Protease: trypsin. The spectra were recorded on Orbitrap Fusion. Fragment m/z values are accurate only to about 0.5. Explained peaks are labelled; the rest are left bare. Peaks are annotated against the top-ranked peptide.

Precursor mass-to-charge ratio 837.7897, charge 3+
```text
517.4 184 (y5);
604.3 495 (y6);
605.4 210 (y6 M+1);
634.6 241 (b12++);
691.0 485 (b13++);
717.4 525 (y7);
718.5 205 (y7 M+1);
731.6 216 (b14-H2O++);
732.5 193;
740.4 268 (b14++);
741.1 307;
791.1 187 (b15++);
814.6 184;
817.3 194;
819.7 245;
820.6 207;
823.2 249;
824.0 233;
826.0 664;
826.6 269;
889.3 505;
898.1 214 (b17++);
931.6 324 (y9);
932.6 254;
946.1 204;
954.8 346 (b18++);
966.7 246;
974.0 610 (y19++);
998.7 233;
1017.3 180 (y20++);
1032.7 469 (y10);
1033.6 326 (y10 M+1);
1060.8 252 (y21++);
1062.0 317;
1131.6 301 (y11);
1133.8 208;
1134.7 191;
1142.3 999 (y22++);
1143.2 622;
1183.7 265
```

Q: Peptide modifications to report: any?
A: The answer is no.

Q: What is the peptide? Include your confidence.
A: PMYSSPPLHGSLIVTTILSDAALK
How sure: 99%
Alternative assignments: -

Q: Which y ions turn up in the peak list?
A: y5, y6, y7, y9, y10, y11, y19, y20, y21 and y22.

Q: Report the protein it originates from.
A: Aspartate aminotransferase (KP509_02G087300, A0A8T2VC47), residues 319 to 342.

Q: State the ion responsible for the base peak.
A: The m/z 1142.3 peak is y22++, meaning the last 22 residues (YSSPPLHGSLIVTTILSDAALK), charge 2+.